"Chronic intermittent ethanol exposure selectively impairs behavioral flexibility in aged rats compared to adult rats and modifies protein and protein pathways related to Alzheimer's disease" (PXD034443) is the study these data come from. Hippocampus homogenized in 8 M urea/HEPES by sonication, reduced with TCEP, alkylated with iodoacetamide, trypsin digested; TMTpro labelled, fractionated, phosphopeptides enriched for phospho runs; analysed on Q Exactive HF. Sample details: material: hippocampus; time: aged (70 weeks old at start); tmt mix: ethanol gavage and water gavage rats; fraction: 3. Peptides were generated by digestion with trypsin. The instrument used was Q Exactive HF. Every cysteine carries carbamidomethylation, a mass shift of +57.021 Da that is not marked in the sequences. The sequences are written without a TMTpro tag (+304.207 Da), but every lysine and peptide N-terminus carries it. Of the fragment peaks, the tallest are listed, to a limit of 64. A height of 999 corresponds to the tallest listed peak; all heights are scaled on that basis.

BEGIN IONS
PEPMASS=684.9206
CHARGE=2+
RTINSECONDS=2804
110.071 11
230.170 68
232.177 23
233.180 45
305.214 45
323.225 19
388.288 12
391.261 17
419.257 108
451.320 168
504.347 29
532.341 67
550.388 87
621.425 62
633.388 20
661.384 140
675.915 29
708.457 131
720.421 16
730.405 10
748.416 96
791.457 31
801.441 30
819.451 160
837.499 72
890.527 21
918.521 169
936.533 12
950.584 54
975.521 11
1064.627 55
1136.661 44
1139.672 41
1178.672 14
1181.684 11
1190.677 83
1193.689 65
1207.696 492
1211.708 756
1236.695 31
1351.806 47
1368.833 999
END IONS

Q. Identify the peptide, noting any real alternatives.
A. NLESAVK
P(correct): 99%

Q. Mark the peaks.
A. 305.214 (intact tag), 391.261 (a1), 419.257 (b1), 451.320 (y1), 504.347 (a2), 532.341 (b2), 550.388 (y2), 621.425 (y3), 633.388 (a3), 661.384 (b3), 675.915 (prec-18^2), 708.457 (y4), 720.421 (a4), 730.405 (b4-18), 748.416 (b4), 791.457 (a5), 801.441 (b5-18), 819.451 (b5), 837.499 (y5), 890.527 (a6), 918.521 (b6), 950.584 (y6), 1368.833 (prec)

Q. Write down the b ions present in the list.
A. b1, b2, b3, b4, b5 and b6.